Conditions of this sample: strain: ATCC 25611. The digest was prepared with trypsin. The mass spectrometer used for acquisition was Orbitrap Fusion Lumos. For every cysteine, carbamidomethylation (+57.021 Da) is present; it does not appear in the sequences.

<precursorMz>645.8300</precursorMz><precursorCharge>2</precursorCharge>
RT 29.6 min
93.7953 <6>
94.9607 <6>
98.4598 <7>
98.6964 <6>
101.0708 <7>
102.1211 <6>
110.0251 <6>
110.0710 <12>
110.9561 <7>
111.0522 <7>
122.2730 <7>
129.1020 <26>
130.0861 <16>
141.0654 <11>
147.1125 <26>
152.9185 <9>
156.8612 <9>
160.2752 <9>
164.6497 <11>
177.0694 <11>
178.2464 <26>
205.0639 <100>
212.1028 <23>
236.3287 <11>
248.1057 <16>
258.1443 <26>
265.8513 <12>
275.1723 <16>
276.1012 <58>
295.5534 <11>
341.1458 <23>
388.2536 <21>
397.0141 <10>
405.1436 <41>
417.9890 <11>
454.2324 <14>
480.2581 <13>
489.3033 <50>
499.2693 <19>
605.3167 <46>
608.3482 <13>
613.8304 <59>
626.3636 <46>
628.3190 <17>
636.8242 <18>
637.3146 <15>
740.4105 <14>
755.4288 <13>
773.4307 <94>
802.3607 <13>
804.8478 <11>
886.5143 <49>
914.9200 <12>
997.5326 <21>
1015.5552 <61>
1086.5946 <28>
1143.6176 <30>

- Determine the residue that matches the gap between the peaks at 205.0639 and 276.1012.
  gap=71.0373; residue=alanine (A); residue mass=71.0371

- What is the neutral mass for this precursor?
  It comes to 1289.645 Da, via (m/z − 1.00728) × 2.

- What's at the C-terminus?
  Lysine, i.e. K.

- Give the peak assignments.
  y1+	147.1125
y2+	275.1723
y3+	388.2536
y4+	489.3033
y5+	626.3636
y6+	773.4307
y7+	886.5143
y8+	1015.5552
y9+	1086.5946
y10+	1143.6176
b2+	205.0639
b3+	276.1012
b4+	405.1436
b7+	802.3607
y1-H2O+	129.1020
y1-NH3+	130.0861
y2-NH3+	258.1443
y5-H2O+	608.3482
b2-CH4SO+	141.0654
b3-CH4SO+	212.1028
b4-CH4SO+	341.1458
b5-CH4SO+	454.2324
a2+	177.0694
a3+	248.1057
parent-CH4SO++	613.8304
parent-H2O++	636.8242
parent-NH3++	637.3146
internal-HTLQ	480.2581
internal-IFHT	499.2693
imm Q	101.0708
imm H	110.0710

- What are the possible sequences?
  {"M(+15.99)GAEIFHTLQK": 0.99}

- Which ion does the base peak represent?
  That peak, m/z 205.0639, is b2+: the first 2 residues (MG), charge 1+.

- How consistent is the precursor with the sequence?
  The deviation from the calculated m/z of 645.8292 is +1.3 ppm.

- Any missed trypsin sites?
  None.